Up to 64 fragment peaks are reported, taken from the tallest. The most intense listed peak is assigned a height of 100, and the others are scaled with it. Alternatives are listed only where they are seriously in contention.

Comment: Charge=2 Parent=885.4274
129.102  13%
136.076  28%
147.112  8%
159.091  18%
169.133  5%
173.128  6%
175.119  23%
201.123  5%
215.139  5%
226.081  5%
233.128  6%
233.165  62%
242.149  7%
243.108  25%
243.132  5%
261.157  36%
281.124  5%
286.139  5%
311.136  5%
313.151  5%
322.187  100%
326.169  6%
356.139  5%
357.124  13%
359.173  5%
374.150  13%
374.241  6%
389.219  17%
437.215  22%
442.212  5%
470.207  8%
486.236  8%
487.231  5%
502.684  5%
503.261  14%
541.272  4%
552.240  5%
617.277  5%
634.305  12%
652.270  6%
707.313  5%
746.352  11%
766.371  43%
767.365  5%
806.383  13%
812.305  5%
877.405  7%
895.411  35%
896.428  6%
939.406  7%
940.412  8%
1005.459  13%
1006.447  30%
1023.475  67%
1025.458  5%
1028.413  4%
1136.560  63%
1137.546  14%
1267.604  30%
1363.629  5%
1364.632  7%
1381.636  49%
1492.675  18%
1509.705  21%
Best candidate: FIQNMIQETLDDFR - 99%
Modifications: none | Chemical formula: C78H120N20O25S | Precursor mass error: -2.9 ppm | Cleavages seen: 11 of 13 | From protein: Protein NEDD1 (Nedd1, P33215) | Residues: 591-604 | Stretches of unproven order: F1-I2, T9-L10
Peak labels:
129.102  13% (?)
136.076  28% (?)
147.112  8% (?)
159.091  18% (?)
169.133  5% (?)
173.128  6% (?)
175.119  23% (y1)
201.123  5% (?)
215.139  5% (internal-TL)
226.081  5% (?)
233.128  6% (?)
233.165  62% (a2)
242.149  7% (internal-IQ)
243.108  25% (internal-QN)
243.132  5% (?)
261.157  36% (b2)
281.124  5% (?)
286.139  5% (?)
311.136  5% (?)
313.151  5% (?)
322.187  100% (y2)
326.169  6% (?)
356.139  5% (?)
357.124  13% (?)
359.173  5% (internal-NMI)
374.150  13% (internal-QNM)
374.241  6% (?)
389.219  17% (b3)
437.215  22% (y3)
442.212  5% (?)
470.207  8% (?)
486.236  8% (b4-NH3)
487.231  5% (internal-IQNM)
502.684  5% (?)
503.261  14% (b4)
541.272  4% (?)
552.240  5% (y4)
617.277  5% (b5-NH3)
634.305  12% (b5)
652.270  6% (?)
707.313  5% (?)
746.352  11% (y12-H2O^2+)
766.371  43% (y6)
767.365  5% (?)
806.383  13% (?)
812.305  5% (?)
877.405  7% (y7-H2O)
895.411  35% (y7)
896.428  6% (?)
939.406  7% (?)
940.412  8% (?)
1005.459  13% (y8-H2O)
1006.447  30% (y8-NH3)
1023.475  67% (y8)
1025.458  5% (?)
1028.413  4% (?)
1136.560  63% (y9)
1137.546  14% (?)
1267.604  30% (y10)
1363.629  5% (y11-H2O)
1364.632  7% (y11-NH3)
1381.636  49% (y11)
1492.675  18% (y12-NH3)
1509.705  21% (y12)

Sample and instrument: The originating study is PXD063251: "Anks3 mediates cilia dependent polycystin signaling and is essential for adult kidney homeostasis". The biological material was derived from Mus musculus. The protease used was trypsin. MS/MS acquired on Q Exactive Plus.